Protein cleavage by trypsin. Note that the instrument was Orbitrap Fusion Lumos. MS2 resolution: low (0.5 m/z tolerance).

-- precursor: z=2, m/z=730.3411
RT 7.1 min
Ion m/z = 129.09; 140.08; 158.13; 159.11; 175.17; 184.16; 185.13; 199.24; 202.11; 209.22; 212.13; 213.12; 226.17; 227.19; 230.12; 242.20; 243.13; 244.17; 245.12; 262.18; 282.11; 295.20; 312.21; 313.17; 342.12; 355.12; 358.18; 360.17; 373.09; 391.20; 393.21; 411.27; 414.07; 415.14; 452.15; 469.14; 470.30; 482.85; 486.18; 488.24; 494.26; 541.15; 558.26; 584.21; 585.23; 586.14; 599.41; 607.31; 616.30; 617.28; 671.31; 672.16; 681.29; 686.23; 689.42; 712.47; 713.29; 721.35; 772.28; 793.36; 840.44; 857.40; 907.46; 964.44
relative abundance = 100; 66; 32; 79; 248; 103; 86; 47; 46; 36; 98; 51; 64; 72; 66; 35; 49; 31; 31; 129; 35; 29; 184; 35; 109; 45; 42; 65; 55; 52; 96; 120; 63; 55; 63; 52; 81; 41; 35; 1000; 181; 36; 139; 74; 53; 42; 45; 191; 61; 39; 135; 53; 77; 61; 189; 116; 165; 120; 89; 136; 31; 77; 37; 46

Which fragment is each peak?
ion	m/z
y1	175.17
y2	312.21
y3	411.27
y4	558.26
y5	671.31
y6	857.40
b2	230.12
y1-NH3	158.13
y2-NH3	295.20
y3-H2O	393.21
y6-NH3	840.44
b2-H2O	212.13
b4-H2O	414.07
b7-NH3	772.28
a2	202.11
parent-H2O 2+	721.35
imm(W)	159.11
y5 13C	672.16

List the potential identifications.
QTSDGNWLM[Oxidation]VHR
Probability correct: 0.99